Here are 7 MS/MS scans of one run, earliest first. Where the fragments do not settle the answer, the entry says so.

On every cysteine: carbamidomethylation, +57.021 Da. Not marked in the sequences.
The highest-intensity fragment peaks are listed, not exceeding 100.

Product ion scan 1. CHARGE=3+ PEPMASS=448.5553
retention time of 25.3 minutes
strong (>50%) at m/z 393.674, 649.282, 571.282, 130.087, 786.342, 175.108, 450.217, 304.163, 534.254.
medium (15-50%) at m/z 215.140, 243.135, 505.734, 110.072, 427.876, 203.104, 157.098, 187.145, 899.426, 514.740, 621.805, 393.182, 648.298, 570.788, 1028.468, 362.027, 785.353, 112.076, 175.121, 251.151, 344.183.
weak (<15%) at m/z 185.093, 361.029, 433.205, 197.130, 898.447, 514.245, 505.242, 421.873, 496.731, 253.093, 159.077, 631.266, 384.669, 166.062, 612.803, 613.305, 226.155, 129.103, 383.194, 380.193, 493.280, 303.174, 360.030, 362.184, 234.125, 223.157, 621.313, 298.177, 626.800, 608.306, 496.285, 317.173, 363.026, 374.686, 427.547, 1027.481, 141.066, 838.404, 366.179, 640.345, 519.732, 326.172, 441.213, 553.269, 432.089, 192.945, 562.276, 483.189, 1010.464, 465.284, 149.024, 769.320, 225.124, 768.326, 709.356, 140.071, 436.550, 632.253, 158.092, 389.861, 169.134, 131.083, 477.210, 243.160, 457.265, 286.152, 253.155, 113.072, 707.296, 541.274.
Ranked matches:
1. TTLEIHN(deam)TEER (confident, 99%)
Calculated mass: 1342.6365 Da; Precursor neutral mass: 1342.644 Da
Marked peaks:
m/z 110.07: H immonium
m/z 158.09: y1-NH3
m/z 175.11: a2
m/z 175.12: y1
m/z 185.09: b2-H2O
m/z 187.15: TL-CO internal
m/z 197.13: TL-H2O internal
m/z 203.10: b2
m/z 215.14: TL internal
m/z 223.16: IH-CO internal
m/z 225.12: LE-H2O internal
m/z 243.14: LE internal
m/z 251.15: IH internal
m/z 253.09: HN(deam) internal
m/z 286.15: y2-H2O
m/z 298.18: b3-H2O
m/z 304.16: y2
m/z 326.17: TLE-H2O internal
m/z 344.18: TLE internal
m/z 362.18: EIH-H2O internal
m/z 366.18: IHN(deam) internal
m/z 380.19: EIH internal
m/z 384.67: y6-H2O²⁺
m/z 393.67: y6²⁺
m/z 433.21: y3
m/z 441.21: y7-H2O²⁺
m/z 450.22: y7²⁺
m/z 457.27: TLEI internal
m/z 483.19: HN(deam)TE internal
m/z 493.28: LEIH internal
m/z 505.73: y8-H2O²⁺
m/z 514.74: y8²⁺
m/z 534.25: y4
m/z 562.28: y9-H2O²⁺
m/z 571.28: y9²⁺
m/z 612.80: y10-H2O²⁺
m/z 613.31: y10-H2O²⁺ M+1
m/z 621.81: y10²⁺
m/z 631.27: y5-H2O
m/z 632.25: y5-NH3
m/z 649.28: y5
m/z 768.33: y6-H2O
m/z 769.32: y6-NH3
m/z 786.34: y6
m/z 899.43: y7
m/z 1010.46: y8-H2O
m/z 1028.47: y8

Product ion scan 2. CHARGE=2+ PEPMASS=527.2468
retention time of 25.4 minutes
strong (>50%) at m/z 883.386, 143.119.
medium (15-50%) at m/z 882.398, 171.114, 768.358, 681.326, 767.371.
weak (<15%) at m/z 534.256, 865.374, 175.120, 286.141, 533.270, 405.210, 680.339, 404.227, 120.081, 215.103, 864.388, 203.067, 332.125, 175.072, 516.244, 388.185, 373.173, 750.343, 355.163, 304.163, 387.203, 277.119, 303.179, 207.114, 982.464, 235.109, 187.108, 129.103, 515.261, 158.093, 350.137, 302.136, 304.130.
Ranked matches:
1. AVDSFETQ(deam)R (confident, 98%)
Calculated mass: 1052.4775 Da; Precursor neutral mass: 1052.479 Da
Marked peaks:
m/z 120.08: F immonium
m/z 143.12: a2
m/z 158.09: y1-NH3
m/z 171.11: b2
m/z 175.07: DS-CO internal
m/z 175.12: y1
m/z 187.11: VD-CO internal
m/z 203.07: DS internal
m/z 207.11: SF-CO internal
m/z 215.10: VD internal
m/z 235.11: SF internal
m/z 277.12: FE internal
m/z 286.14: b3
m/z 302.14: VDS internal
m/z 304.16: y2
m/z 332.13: DSF-H2O internal
m/z 350.14: DSF internal
m/z 355.16: b4-H2O
m/z 373.17: b4
m/z 387.20: y3-H2O
m/z 388.19: y3-NH3
m/z 405.21: y3
m/z 516.24: y4-H2O
m/z 534.26: y4
m/z 681.33: y5
m/z 750.34: b7
m/z 768.36: y6
m/z 865.37: y7-H2O
m/z 883.39: y7
m/z 982.46: y8

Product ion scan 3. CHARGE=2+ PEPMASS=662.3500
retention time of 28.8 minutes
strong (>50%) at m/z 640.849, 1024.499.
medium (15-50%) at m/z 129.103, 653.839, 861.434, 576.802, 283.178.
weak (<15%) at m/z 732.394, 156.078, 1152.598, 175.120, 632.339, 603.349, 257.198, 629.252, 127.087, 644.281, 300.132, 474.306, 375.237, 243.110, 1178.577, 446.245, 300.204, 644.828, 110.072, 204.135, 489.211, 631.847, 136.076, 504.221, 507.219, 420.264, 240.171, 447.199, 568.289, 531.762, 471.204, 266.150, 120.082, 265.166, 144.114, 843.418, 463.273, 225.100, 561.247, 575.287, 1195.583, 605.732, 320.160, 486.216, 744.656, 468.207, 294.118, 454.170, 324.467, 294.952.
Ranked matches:
1. (carb)-KKYEEEVSLR (confident, 99%)
Calculated mass: 1322.6830 Da; Precursor neutral mass: 1322.685 Da
Marked peaks:
m/z 136.08: Y immonium
m/z 144.11: a1
m/z 175.12: y1
m/z 283.18: b2-NH3
m/z 300.20: b2
m/z 375.24: y3
m/z 446.25: b3-NH3
m/z 463.27: b3
m/z 474.31: y4
m/z 568.29: y9-NH3²⁺
m/z 576.80: y9²⁺
m/z 603.35: y5
m/z 653.84: precursor-NH3²⁺
m/z 732.39: y6
m/z 843.42: y7-H2O
m/z 861.43: y7
m/z 1024.50: y8
m/z 1152.60: y9

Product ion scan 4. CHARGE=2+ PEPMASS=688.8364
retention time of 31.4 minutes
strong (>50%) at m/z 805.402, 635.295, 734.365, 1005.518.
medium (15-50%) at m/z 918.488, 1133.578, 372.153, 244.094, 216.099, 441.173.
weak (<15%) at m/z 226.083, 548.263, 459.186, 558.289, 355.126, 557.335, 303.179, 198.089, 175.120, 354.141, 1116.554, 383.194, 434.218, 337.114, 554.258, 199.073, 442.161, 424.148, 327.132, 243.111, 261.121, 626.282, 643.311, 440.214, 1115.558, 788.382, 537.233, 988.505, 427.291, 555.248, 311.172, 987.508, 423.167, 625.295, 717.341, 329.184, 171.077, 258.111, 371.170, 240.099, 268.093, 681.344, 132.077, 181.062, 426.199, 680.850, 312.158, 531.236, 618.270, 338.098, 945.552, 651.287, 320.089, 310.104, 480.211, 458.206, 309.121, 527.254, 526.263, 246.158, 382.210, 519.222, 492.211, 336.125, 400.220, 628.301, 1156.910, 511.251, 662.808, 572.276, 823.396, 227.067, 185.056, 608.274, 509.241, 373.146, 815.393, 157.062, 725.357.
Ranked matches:
1. NQ(deam)QSLAVSNMGAR (possible, 60%)
2. N(deam)QQSLAVSNMGAR (unlikely, 35%)
The peaks do not settle the modification site.
Precursor neutral mass: 1375.658 Da
Marked peaks (best match):
m/z 175.12: y1
m/z 216.10: a2
m/z 226.08: b2-H2O
m/z 227.07: b2-NH3
m/z 244.09: b2
m/z 246.16: y2
m/z 258.11: Q(deam)Q internal
m/z 303.18: y3
m/z 311.17: QSL-H2O internal
m/z 329.18: QSL internal
m/z 354.14: b3-H2O
m/z 355.13: b3-NH3
m/z 372.15: b3
m/z 400.22: QSLA internal
m/z 434.22: y4
m/z 441.17: b4-H2O
m/z 442.16: b4-NH3
m/z 459.19: b4
m/z 531.24: y5-NH3
m/z 548.26: y5
m/z 554.26: b5-H2O
m/z 555.25: b5-NH3
m/z 558.29: y11-H2O²⁺
m/z 618.27: y6-NH3
m/z 625.30: b6-H2O
m/z 626.28: b6-NH3
m/z 635.30: y6
m/z 643.31: b6
m/z 717.34: y7-NH3
m/z 734.37: y7
m/z 788.38: y8-NH3
m/z 805.40: y8
m/z 918.49: y9
m/z 987.51: y10-H2O
m/z 988.51: y10-H2O M+1
m/z 1005.52: y10
m/z 1115.56: y11-H2O
m/z 1116.55: y11-NH3
m/z 1133.58: y11

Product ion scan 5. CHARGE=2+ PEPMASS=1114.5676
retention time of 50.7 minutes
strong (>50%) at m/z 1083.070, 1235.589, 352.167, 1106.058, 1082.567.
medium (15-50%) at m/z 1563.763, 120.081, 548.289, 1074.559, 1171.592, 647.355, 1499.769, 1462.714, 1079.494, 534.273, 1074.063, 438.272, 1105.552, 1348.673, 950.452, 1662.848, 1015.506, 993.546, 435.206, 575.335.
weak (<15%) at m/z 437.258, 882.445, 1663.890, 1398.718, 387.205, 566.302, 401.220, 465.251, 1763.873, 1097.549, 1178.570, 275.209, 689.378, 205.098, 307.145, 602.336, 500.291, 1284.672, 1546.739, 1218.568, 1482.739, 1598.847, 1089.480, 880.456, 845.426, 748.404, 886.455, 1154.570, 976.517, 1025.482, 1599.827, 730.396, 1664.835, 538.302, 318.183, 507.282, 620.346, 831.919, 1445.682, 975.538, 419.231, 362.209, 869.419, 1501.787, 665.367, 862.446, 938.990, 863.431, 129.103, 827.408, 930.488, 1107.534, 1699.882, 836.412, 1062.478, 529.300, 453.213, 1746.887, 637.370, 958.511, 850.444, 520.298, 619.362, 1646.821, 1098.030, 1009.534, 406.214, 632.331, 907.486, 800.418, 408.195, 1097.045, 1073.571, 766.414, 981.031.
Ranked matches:
1. FGFLTVTNLGVENM(ox)NHYKK (confident, 99%)
Calculated mass: 2227.1096 Da; Precursor neutral mass: 2227.121 Da
Marked peaks:
m/z 120.08: F immonium
m/z 129.10: y1-H2O
m/z 205.10: b2
m/z 275.21: y2
m/z 318.18: GFL internal
m/z 352.17: b3
m/z 362.21: FLT internal
m/z 419.23: GFLT internal
m/z 437.26: a4
m/z 438.27: y3
m/z 465.25: b4
m/z 538.30: a5
m/z 548.29: b5-H2O
m/z 566.30: b5
m/z 575.34: y4
m/z 637.37: a6
m/z 647.36: b6-H2O
m/z 665.37: b6
m/z 689.38: y5
m/z 748.40: b7-H2O
m/z 766.41: b7
m/z 831.92: y14²⁺
m/z 836.41: y6
m/z 850.44: y15-CH4SO²⁺
m/z 862.45: b8-H2O
m/z 863.43: b8-NH3
m/z 880.46: b8
m/z 882.45: y15²⁺
m/z 886.46: y7-CH4SO
m/z 938.99: y16²⁺
m/z 950.45: y7
m/z 975.54: b9-H2O
m/z 976.52: b9-NH3
m/z 993.55: b9
m/z 1015.51: y8-CH4SO
m/z 1062.48: y8-NH3
m/z 1079.49: y8
m/z 1082.57: precursor-CH4SO²⁺
m/z 1083.07: precursor-CH4SO²⁺ M+1
m/z 1105.55: precursor-H2O²⁺
m/z 1106.06: precursor-NH3²⁺
m/z 1171.59: y10-CH4SO
m/z 1178.57: y9
m/z 1218.57: y10-NH3
m/z 1235.59: y10
m/z 1284.67: y11-CH4SO
m/z 1348.67: y11
m/z 1398.72: y12-CH4SO
m/z 1445.68: y12-NH3
m/z 1462.71: y12
m/z 1499.77: y13-CH4SO
m/z 1546.74: y13-NH3
m/z 1563.76: y13
m/z 1662.85: y14
m/z 1699.88: y15-CH4SO
m/z 1763.87: y15

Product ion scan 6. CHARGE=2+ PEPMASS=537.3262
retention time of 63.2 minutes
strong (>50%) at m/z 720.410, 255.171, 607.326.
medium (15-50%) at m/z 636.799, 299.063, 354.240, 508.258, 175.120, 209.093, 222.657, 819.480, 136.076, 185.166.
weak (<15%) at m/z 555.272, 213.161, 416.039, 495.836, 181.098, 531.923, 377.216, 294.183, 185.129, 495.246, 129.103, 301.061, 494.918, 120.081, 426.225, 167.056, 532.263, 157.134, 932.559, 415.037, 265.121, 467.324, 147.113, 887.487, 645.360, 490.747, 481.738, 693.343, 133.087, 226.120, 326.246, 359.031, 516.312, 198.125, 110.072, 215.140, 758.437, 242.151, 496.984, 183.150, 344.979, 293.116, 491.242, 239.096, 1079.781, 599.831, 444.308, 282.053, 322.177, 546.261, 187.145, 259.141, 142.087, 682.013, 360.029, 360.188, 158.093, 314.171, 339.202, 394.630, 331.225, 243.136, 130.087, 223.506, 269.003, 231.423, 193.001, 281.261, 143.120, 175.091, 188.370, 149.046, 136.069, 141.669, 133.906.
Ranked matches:
1. (ac)-VLVIVMTTR (confident, 99%)
Calculated mass: 1072.6315 Da; Precursor neutral mass: 1072.638 Da
Marked peaks:
m/z 142.09: b1
m/z 158.09: y1-NH3
m/z 175.12: y1
m/z 185.17: LV-CO internal
m/z 213.16: LV internal
m/z 255.17: b2
m/z 259.14: y2-NH3
m/z 326.25: a3
m/z 354.24: b3
m/z 360.19: y3-NH3
m/z 377.22: y3
m/z 467.32: b4
m/z 508.26: y4
m/z 607.33: y5
m/z 720.41: y6
m/z 819.48: y7
m/z 932.56: y8

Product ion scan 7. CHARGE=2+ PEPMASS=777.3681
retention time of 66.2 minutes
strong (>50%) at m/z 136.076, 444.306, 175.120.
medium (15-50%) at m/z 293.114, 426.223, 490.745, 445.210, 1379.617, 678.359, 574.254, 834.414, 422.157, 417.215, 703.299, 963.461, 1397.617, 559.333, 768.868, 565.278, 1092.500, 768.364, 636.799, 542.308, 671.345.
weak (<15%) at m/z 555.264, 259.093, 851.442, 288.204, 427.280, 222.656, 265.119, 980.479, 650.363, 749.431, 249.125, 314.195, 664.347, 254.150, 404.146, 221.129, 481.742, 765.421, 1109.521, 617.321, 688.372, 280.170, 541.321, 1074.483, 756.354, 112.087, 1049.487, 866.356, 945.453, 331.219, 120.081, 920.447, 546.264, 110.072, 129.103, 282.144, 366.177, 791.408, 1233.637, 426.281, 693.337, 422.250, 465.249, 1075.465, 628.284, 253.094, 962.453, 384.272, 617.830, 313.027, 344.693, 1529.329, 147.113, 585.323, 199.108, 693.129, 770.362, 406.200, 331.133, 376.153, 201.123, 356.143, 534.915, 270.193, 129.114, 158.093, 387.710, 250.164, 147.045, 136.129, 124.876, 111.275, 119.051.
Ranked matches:
1. (pyro)-QGIYEEYEDIRR (confident, 99%)
Calculated mass: 1552.7158 Da; Precursor neutral mass: 1552.722 Da
Marked peaks:
m/z 112.09: R-NH3 immonium
m/z 129.11: R immonium
m/z 136.08: Y immonium
m/z 158.09: y1-NH3
m/z 175.12: y1
m/z 254.15: a3
m/z 259.09: EE internal
m/z 265.12: b3-NH3
m/z 270.19: IR internal
m/z 282.14: b3
m/z 293.11: YE internal
m/z 314.20: y2-NH3
m/z 331.22: y2
m/z 404.15: YEE-H2O internal
m/z 406.20: IYE internal
m/z 417.22: y6-H2O²⁺
m/z 422.16: YEE internal
m/z 426.22: y6²⁺
m/z 427.28: y3-NH3
m/z 444.31: y3
m/z 445.21: b4
m/z 481.74: y7-H2O²⁺
m/z 490.75: y7²⁺
m/z 541.32: y4-H2O
m/z 542.31: y4-NH3
m/z 546.26: y8-H2O²⁺
m/z 555.26: y8²⁺
m/z 559.33: y4
m/z 574.25: b5
m/z 628.28: y9-NH3²⁺
m/z 636.80: y9²⁺
m/z 671.35: y5-NH3
m/z 688.37: y5
m/z 693.34: y10²⁺
m/z 703.30: b6
m/z 768.36: precursor-H2O²⁺
m/z 768.87: precursor-H2O²⁺ M+1
m/z 834.41: y6-NH3
m/z 851.44: y6
m/z 866.36: b7
m/z 963.46: y7-NH3
m/z 980.48: y7
m/z 1092.50: y8-NH3
m/z 1109.52: y8
m/z 1379.62: b11

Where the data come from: Sampled organism(s): Homo sapiens. Proteins were proteolysed with trypsin. Spectra were acquired by HCD fragmentation.